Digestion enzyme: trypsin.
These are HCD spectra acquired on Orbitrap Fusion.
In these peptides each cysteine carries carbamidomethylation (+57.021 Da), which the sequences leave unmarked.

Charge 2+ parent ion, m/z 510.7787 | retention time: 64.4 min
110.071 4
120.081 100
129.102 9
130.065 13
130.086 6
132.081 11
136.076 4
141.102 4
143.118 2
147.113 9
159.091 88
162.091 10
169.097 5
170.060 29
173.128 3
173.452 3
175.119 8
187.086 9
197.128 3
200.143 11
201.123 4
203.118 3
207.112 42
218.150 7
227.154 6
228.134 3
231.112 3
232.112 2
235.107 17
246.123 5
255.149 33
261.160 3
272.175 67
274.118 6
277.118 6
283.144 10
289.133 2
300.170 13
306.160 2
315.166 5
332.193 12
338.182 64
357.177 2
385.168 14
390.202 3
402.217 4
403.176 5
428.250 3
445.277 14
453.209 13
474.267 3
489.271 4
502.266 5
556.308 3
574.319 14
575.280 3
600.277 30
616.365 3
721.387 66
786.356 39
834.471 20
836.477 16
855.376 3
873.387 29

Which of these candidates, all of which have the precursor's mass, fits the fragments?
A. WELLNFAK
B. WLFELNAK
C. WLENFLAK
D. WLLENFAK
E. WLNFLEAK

Final answer: B, WLFELNAK. Ion matches (b and y): 3 for A, 8 for B, 5 for C, 5 for D and 5 for E.

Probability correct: 99%
Fragment ions:
120.081	immonium F
129.102	y1-H2O
130.086	y1-NH3
147.113	y1
159.091	immonium W
201.123	y2-NH3
218.150	y2
228.134	int LN
261.160	int LF
272.175	a2
277.118	int FE
300.170	b2
315.166	y3-NH3
332.193	y3
357.177	int ELN
390.202	int LFE
428.250	y4-NH3
445.277	y4
502.266	precursor-NH3 2+
556.308	y5-H2O
574.319	y5
721.387	y6
834.471	y7
Likely also present: FSWFDYR, 2+, precursor 510.73. Ions: y1 175.119, b2 235.107, y2 338.182, y3 453.209, y4 600.277, y5 786.356, y6 873.387